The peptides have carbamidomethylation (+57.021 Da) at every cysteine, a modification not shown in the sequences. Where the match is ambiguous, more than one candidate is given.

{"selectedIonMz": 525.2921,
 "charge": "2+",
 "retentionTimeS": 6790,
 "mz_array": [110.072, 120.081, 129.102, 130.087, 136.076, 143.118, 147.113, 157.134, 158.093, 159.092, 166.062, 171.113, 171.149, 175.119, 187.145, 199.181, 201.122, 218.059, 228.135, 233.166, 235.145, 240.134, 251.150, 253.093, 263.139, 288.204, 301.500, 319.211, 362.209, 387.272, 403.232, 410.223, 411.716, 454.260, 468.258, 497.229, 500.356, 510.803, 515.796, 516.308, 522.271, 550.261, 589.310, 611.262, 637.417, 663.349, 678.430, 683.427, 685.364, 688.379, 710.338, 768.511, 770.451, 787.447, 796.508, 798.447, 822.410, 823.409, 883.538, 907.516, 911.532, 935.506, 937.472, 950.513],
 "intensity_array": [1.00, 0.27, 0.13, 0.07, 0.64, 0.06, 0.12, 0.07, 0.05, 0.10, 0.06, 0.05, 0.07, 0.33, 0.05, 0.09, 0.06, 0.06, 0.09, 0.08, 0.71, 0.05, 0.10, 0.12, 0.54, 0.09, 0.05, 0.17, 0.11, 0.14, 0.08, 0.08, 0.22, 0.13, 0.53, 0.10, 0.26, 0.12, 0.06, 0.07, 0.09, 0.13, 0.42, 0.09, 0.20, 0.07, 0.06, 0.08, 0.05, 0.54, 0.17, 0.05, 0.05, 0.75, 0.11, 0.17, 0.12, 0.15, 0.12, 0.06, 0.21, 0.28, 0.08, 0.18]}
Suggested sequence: VYVVWVER (prob. 0.99)
Modified residues: none | Matched intensity: 39% | Bonds covered: 6 of 7 | Neutral mass: 1048.570 Da | Residues whose order the peaks leave open: V6-E7
Marked peaks: y1 at 175.119, y3 at 403.232, y4 at 589.310, y5 at 688.379, y6 at 787.447, y7 at 950.513, b2 at 263.139, b3 at 362.209, y1-17 at 158.093, a2 at 235.145, imm(Y) at 136.076, imm(W) at 159.092

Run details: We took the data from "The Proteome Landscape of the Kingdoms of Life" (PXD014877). Sample conditions: organism: Gallus gallus; fraction: high-pH fraction 7. The proteins were cleaved with trypsin. Acquired on Q Exactive with HCD.